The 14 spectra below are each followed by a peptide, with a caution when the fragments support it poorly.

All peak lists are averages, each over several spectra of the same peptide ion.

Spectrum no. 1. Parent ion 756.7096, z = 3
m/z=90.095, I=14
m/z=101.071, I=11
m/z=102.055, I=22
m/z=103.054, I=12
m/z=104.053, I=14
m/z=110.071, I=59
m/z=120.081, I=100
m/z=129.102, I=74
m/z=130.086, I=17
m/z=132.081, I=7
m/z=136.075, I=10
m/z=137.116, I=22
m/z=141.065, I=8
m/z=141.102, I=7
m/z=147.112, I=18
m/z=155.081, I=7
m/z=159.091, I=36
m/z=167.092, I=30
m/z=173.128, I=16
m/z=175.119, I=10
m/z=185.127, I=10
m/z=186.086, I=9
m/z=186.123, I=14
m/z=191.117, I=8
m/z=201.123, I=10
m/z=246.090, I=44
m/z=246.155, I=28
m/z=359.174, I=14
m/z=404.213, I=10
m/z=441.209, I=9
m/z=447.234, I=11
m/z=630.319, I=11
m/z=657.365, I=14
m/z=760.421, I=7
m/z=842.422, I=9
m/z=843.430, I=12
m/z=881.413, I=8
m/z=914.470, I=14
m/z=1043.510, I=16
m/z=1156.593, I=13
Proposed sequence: ANPGIHFDVDLEAQ(deam)EVKAGEK (confidence 65%); AN(deam)PGIHFDVDLEAQEVKAGEK (confidence 20%)
Positional isomers that this scan does not fully resolve.
Peak annotations for the leading candidate: 102.06 [E immonium] | 110.07 [H immonium] | 120.08 [F immonium] | 129.10 [y(1)-H2O] | 130.09 [y(1)-NH3] | 147.11 [y(1)] | 167.09 [y(3)++] | 186.09 [b(2)] | 404.21 [y(4)] | 760.42 [y(7)]

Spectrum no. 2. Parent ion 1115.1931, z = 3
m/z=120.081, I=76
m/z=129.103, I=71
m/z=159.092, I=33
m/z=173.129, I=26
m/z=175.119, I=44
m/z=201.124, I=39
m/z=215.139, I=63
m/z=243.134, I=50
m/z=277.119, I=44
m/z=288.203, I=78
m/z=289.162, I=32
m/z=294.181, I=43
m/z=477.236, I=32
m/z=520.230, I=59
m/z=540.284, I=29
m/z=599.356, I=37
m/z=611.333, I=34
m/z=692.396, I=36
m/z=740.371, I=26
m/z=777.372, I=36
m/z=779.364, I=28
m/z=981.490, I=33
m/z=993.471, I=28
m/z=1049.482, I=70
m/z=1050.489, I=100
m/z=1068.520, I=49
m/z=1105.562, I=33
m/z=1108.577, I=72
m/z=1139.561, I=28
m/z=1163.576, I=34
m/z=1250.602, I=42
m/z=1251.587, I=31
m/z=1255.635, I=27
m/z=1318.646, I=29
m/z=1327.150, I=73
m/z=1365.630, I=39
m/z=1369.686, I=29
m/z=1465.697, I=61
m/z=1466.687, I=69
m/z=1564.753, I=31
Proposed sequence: ESAT(gg)GMPVEASQLSASWQNFGPTLEAHDIR (confidence 90%)
Peak annotations: 120.08 [F immonium] | 159.09 [W immonium] | 175.12 [y(1)] | 288.20 [y(2)] | 540.28 [y(4)] | 611.33 [y(5)] | 740.37 [y(6)] | 1108.58 [y(10)] | 1255.64 [y(11)] | 1318.65 [y(24)-NH3++] | 1327.15 [y(24)++] | 1369.69 [y(12)]

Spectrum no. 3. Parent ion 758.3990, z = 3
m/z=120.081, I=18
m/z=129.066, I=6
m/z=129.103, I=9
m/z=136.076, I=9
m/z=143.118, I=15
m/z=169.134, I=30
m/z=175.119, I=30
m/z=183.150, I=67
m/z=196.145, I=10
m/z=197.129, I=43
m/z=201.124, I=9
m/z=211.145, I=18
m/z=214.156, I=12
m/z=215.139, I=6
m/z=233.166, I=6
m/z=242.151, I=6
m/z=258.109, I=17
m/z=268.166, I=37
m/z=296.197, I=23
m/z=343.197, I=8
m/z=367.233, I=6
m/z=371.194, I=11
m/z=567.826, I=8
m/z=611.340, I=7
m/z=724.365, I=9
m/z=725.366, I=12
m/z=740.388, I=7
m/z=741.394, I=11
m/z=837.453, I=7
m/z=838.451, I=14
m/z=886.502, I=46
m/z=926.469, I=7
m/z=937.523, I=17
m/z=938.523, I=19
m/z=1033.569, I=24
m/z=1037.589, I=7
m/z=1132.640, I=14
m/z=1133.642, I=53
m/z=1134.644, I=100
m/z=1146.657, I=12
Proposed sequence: QIGLLELQSHDIWEHWLR (confidence 90%)
Peak annotations: 175.12 [y(1)] | 214.16 [a(2)] | 242.15 [b(2)] | 611.34 [y(4)] | 740.39 [y(5)] | 926.47 [y(6)]

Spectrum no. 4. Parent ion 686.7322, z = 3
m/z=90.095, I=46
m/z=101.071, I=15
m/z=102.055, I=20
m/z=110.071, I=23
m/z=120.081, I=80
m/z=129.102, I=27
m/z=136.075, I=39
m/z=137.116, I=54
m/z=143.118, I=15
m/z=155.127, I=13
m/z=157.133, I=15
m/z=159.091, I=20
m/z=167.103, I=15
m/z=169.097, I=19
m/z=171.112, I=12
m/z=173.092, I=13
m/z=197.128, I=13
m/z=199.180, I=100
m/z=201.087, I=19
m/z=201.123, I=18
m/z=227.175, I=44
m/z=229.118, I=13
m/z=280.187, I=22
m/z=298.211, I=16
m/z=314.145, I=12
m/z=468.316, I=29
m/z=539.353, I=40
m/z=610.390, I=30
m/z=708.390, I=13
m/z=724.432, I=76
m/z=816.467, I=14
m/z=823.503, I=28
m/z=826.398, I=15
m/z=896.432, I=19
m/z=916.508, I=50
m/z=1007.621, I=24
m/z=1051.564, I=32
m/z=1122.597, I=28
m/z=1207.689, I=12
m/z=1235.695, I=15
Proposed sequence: LLAETER(+10)LDALVNAAGILR(+10) (confidence 99%)
Peak annotations: 102.06 [E immonium] | 143.12 [int. GI-CO] | 171.11 [int. GI] | 173.09 [int. AE-CO] | 199.18 [a(2)] | 201.09 [int. AE] | 201.12 [int. LD-CO] | 227.18 [b(2)] | 229.12 [int. LD] | 298.21 [b(3)] | 314.15 [int. NAAG] | 468.32 [y(4)] | 539.35 [y(5)] | 610.39 [y(6)] | 724.43 [y(7)] | 816.47 [y(15)++] | 823.50 [y(8)] | 916.51 [y(17)++] | 1007.62 [y(10)] | 1051.56 [b(9)] | 1122.60 [b(10)] | 1207.69 [a(11)] | 1235.70 [b(11)]

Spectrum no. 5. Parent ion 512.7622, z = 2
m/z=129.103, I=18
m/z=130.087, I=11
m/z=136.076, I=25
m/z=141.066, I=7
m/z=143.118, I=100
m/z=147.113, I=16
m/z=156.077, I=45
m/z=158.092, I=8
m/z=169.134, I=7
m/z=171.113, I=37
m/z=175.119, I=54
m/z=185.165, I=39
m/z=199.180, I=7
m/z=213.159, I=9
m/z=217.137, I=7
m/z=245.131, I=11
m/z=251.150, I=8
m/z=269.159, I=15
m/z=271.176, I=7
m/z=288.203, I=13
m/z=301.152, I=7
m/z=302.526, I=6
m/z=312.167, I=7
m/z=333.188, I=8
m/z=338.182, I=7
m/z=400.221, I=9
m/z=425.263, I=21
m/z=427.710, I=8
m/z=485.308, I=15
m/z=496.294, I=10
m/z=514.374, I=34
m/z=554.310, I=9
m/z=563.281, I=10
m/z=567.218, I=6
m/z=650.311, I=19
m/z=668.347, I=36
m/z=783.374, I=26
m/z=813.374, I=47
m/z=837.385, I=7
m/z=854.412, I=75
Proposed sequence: AVADNEHLR (confidence 99%)
Peak annotations: 143.12 [a(2)] | 158.09 [y(1)-NH3] | 171.11 [b(2)] | 175.12 [y(1)] | 251.15 [int. HL] | 271.18 [y(2)-NH3] | 288.20 [y(2)] | 425.26 [y(3)] | 427.71 [y(7)++] | 554.31 [y(4)] | 668.35 [y(5)] | 783.37 [y(6)] | 837.39 [y(7)-NH3] | 854.41 [y(7)]

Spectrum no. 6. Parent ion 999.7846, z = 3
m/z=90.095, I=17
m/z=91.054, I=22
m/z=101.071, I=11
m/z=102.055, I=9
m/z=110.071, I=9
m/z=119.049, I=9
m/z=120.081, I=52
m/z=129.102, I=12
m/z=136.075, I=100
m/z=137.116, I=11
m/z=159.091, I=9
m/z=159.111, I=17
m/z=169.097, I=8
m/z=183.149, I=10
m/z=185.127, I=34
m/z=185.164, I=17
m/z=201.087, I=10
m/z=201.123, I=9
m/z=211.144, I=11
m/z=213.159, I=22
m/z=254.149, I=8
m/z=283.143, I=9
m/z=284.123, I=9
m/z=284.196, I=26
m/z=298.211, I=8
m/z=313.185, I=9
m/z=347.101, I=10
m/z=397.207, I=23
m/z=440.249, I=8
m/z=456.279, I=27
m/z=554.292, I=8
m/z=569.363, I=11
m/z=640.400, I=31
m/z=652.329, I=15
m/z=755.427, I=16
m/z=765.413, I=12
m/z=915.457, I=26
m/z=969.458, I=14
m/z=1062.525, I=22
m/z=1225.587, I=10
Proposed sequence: LVALFGC(cam)GDQEDY(cam)AEYFC(cam)DALGTIR(cam) (confidence 60%)
Peak annotations: 101.07 [Q immonium] | 102.06 [E immonium] | 120.08 [F immonium] | 136.08 [Y immonium] | 185.16 [a(2)] | 213.16 [b(2)] | 284.20 [b(3)] | 347.10 [int. C(cam)DA] | 915.46 [b(9)-H2O]

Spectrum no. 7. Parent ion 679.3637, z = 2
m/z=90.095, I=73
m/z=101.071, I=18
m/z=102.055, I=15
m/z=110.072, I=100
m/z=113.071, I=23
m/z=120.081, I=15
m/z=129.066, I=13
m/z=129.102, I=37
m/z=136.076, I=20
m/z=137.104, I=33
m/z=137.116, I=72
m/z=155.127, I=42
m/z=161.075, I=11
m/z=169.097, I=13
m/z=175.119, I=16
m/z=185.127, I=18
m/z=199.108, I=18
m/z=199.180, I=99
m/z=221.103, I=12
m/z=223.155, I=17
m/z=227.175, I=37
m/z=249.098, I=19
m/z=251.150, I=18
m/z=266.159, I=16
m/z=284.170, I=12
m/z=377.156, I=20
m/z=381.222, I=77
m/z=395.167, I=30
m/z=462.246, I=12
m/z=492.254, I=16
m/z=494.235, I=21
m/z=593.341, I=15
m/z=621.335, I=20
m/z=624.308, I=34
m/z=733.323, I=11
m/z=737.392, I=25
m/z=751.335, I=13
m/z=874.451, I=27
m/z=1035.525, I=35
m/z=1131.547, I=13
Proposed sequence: IIEQHINEPEK(+8) (confidence 99%)
Peak annotations: 101.07 [Q immonium] | 102.06 [E immonium] | 110.07 [H immonium] | 137.12 [y(1)-H2O] | 155.13 [y(1)] | 199.18 [a(2)] | 223.16 [int. HI-CO] | 227.18 [b(2)] | 251.15 [int. HI] | 266.16 [y(2)-H2O] | 284.17 [y(2)] | 377.16 [int. EQH-H2O] | 381.22 [y(3)] | 395.17 [int. EQH] | 492.25 [y(4)-H2O] | 494.24 [int. HINE] | 593.34 [a(5)] | 621.34 [b(5)] | 624.31 [y(5)] | 737.39 [y(6)] | 874.45 [y(7)] | 1131.55 [y(9)]

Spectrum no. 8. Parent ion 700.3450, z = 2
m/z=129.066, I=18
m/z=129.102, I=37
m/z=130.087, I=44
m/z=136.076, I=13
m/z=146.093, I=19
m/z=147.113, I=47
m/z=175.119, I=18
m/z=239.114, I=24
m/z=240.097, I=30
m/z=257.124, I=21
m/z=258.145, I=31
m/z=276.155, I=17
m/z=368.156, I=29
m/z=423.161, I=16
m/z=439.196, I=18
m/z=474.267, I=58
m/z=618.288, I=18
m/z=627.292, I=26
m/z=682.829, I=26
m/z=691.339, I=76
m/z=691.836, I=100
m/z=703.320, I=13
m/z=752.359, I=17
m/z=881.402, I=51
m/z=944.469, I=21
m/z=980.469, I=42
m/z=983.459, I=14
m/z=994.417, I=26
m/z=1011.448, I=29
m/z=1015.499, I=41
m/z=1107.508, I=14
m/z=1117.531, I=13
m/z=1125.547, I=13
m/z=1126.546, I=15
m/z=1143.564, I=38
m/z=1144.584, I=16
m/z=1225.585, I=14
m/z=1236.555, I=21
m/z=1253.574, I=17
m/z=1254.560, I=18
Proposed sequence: QQQALQYELEK + a sodium ion in place of a proton (+21.982 Da) (site open) (confidence 99%)
Peak annotations: 129.10 [y(1)-H2O] | 130.09 [y(1)-NH3] | 136.08 [Y immonium] | 147.11 [y(1)] | 239.11 [b(2)-H2O] | 240.10 [b(2)-NH3] | 257.12 [b(2)] | 258.15 [y(2)-H2O] | 276.16 [y(2)] | 368.16 [b(3)-NH3] | 439.20 [b(4)-NH3] | 691.34 [precursor-H2O++] | 691.84 [precursor-NH3++] | 703.32 [y(5)] | 944.47 [y(7)] | 983.46 [a(8)] | 994.42 [b(8)-NH3] | 1011.45 [b(8)] | 1015.50 [y(8)] | 1107.51 [b(9)-NH3] | 1125.55 [y(9)-H2O] | 1126.55 [y(9)-NH3] | 1143.56 [y(9)] | 1144.58 [y(9) 13C] | 1225.59 [a(10)] | 1236.56 [b(10)-NH3] | 1253.57 [b(10)] | 1254.56 [b(10) 13C]

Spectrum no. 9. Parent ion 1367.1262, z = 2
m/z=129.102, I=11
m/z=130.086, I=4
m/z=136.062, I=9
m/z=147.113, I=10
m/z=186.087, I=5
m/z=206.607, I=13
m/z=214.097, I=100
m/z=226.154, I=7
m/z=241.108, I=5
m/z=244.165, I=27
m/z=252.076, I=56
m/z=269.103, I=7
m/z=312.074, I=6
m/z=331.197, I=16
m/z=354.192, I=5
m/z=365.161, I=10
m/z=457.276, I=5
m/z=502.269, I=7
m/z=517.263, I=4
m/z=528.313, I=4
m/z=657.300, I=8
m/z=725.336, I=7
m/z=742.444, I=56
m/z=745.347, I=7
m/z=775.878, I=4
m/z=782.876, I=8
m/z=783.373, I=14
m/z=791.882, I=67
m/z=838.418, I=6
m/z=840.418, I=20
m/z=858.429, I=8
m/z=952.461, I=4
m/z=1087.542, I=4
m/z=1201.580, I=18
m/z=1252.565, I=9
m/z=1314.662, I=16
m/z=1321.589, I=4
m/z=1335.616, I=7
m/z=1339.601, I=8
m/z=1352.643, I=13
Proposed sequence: EGHKGSMASVAFH(ph)LNTQLNNGESPK (confidence 90%)
Peak annotations: 129.10 [y(1)-H2O] | 130.09 [y(1)-NH3] | 147.11 [y(1)] | 226.15 [y(2)-H2O] | 244.17 [y(2)] | 331.20 [y(3)] | 517.26 [y(5)] | 745.35 [y(7)] | 840.42 [y(8)-H2O] | 858.43 [y(8)] | 1087.54 [y(10)] | 1201.58 [y(11)] | 1314.66 [y(12)]

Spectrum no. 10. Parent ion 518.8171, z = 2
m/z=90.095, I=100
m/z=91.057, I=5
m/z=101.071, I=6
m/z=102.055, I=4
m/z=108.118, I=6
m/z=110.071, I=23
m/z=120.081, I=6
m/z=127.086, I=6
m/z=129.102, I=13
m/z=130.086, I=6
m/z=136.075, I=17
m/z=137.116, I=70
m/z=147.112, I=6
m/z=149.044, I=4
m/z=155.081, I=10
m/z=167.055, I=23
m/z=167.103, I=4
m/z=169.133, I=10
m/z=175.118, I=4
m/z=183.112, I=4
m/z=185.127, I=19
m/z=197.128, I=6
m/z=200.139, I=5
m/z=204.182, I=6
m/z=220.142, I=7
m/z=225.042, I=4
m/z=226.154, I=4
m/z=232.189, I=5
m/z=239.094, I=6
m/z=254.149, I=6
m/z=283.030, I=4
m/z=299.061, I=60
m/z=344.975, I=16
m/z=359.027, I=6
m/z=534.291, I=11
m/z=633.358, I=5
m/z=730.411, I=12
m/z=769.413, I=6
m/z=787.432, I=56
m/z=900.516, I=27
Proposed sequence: K(+8)LGPVYSVR(+10) (confidence 99%)
Peak annotations: 136.08 [Y immonium] | 185.13 [y(1)] | 232.19 [b(2)-H2O] | 254.15 [int. GPV] | 534.29 [y(4)] | 633.36 [y(5)] | 730.41 [y(6)] | 787.43 [y(7)] | 900.52 [y(8)]

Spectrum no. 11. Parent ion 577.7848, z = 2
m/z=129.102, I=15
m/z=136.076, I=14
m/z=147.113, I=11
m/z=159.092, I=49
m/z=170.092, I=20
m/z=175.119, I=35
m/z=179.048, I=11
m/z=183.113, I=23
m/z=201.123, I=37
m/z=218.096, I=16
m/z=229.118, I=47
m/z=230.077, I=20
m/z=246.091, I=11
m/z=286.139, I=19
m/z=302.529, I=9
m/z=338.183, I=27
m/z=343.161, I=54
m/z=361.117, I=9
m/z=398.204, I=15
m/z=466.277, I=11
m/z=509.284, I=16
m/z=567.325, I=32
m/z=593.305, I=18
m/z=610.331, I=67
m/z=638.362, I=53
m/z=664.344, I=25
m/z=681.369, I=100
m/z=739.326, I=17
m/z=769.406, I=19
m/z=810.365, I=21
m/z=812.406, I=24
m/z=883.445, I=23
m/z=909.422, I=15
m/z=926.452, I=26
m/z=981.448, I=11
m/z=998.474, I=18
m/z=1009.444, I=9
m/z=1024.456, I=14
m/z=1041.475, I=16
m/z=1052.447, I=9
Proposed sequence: LDNMAT(carb)KYR (confidence 99%)
Peak annotations: 136.08 [Y immonium] | 175.12 [y(1)] | 201.12 [a(2)] | 218.10 [int. NM-CO] | 229.12 [b(2)] | 230.08 [int. DN] | 246.09 [int. NM] | 338.18 [y(2)] | 343.16 [b(3)] | 361.12 [int. DNM] | 466.28 [y(3)] | 593.31 [y(4)-NH3] | 610.33 [y(4)] | 664.34 [y(5)-NH3] | 681.37 [y(5)] | 812.41 [y(6)] | 909.42 [y(7)-NH3] | 926.45 [y(7)] | 1024.46 [y(8)-NH3] | 1041.48 [y(8)]

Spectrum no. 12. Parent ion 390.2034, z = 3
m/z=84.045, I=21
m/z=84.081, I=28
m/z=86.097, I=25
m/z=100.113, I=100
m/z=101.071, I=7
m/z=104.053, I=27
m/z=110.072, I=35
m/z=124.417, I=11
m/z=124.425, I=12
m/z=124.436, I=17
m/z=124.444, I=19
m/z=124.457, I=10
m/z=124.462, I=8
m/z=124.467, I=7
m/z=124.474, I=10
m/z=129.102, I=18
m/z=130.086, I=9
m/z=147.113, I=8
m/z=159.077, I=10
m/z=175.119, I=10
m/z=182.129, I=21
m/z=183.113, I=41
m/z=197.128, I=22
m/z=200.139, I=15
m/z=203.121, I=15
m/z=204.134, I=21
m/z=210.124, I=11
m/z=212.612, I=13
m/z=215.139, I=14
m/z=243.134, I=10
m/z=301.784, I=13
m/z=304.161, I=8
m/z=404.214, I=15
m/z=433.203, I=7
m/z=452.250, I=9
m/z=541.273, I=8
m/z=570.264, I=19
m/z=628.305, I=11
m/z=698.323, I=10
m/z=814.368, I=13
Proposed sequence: QVI(me)DASHAEGK (confidence 99%)
Peak annotations: 84.05 [E-H2O immonium] | 84.08 [K-NH3 immonium] | 86.10 [L/I immonium] | 101.07 [a(1)] | 110.07 [H immonium] | 129.10 [y(1)-H2O] | 130.09 [y(1)-NH3] | 147.11 [y(1)] | 200.14 [a(2)] | 204.13 [y(2)] | 210.12 [b(2)-H2O] | 404.21 [y(4)] | 452.25 [b(4)-H2O] | 541.27 [y(5)] | 628.31 [y(6)] | 814.37 [y(8)]

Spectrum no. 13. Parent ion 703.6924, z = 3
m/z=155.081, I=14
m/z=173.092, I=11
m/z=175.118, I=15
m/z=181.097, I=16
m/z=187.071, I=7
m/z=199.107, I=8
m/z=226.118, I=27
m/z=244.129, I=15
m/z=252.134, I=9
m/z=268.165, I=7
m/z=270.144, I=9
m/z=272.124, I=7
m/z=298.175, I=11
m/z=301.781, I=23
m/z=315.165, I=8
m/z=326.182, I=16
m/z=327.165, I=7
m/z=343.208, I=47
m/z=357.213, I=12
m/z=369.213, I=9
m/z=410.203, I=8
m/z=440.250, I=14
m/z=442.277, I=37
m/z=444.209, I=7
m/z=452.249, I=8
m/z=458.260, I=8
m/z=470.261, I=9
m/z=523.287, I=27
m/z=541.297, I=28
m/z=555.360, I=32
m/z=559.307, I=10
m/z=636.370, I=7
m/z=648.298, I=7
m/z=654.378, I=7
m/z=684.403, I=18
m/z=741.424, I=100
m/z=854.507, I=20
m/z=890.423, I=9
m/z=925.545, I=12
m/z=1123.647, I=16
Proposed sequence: ATAAEFGIELT(ph)AIGELVPAR (confidence 99%)
Peak annotations: 155.08 [b(2)-H2O] | 173.09 [b(2)] | 175.12 [y(1)] | 187.07 [int. GE] | 226.12 [b(3)-H2O] | 244.13 [b(3)] | 268.17 [int. VPA] | 272.12 [int. AAE] | 315.17 [b(4)] | 326.18 [y(3)-NH3] | 343.21 [y(3)] | 442.28 [y(4)] | 444.21 [b(5)] | 555.36 [y(5)] | 648.30 [b(7)] | 684.40 [y(6)] | 741.42 [y(7)] | 854.51 [y(8)] | 890.42 [b(9)] | 925.55 [y(9)]

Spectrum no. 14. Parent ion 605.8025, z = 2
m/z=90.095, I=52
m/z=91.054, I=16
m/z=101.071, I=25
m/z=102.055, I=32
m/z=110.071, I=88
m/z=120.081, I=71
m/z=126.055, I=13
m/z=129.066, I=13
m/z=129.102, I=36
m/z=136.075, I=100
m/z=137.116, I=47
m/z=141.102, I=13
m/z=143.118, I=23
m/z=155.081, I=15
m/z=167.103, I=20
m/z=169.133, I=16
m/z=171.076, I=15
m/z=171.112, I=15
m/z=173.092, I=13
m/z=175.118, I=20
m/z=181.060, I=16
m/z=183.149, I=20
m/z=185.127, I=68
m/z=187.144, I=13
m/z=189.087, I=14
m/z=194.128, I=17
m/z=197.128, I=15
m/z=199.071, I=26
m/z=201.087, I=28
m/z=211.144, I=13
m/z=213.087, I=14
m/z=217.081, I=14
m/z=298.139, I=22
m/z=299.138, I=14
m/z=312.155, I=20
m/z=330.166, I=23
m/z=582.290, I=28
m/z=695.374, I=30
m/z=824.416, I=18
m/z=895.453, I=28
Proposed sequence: ESVAELAYYR(+10) (confidence 99%)
Peak annotations: 102.06 [a(1)] | 136.08 [Y immonium] | 185.13 [y(1)] | 189.09 [a(2)] | 199.07 [b(2)-H2O] | 217.08 [b(2)] | 298.14 [b(3)-H2O] | 582.29 [y(4)] | 695.37 [y(5)] | 824.42 [y(6)] | 895.45 [y(7)]

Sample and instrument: Species sampled: Escherichia coli. Fragmentation was done with HCD.